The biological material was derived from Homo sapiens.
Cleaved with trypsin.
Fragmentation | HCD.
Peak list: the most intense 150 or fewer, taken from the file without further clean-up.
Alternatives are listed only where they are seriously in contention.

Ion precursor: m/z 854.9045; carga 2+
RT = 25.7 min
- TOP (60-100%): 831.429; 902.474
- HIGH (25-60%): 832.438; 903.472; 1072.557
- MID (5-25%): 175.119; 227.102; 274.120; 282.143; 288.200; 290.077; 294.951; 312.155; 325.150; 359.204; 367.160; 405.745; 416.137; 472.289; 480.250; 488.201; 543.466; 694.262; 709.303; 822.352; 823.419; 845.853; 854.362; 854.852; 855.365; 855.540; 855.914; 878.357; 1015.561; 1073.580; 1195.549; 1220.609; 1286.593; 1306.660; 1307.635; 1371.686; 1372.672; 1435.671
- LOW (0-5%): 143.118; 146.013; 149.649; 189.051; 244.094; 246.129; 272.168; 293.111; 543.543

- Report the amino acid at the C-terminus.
  It is arginine (R).

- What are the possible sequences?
  IC[+57.0215]ESM[+15.9949]GLAPFDLSPR
Conf.: 0.99

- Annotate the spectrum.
  - y1, 175.119
- a2, 246.129
- y2, 272.168
- b2, 274.120
- y3, 359.204
- y4, 472.289
- b6, 694.262
- y7, 831.429
- y7 isotope, 832.438
- b8, 878.357
- y8, 902.474
- y8 isotope, 903.472
- y9, 1015.561
- y10, 1072.557
- y12, 1306.660
- y13-CH4SO, 1371.686
- y13, 1435.671

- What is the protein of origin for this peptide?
  Eukaryotic elongation factor 2 kinase (EEF2K, O00418), residues 317 to 331.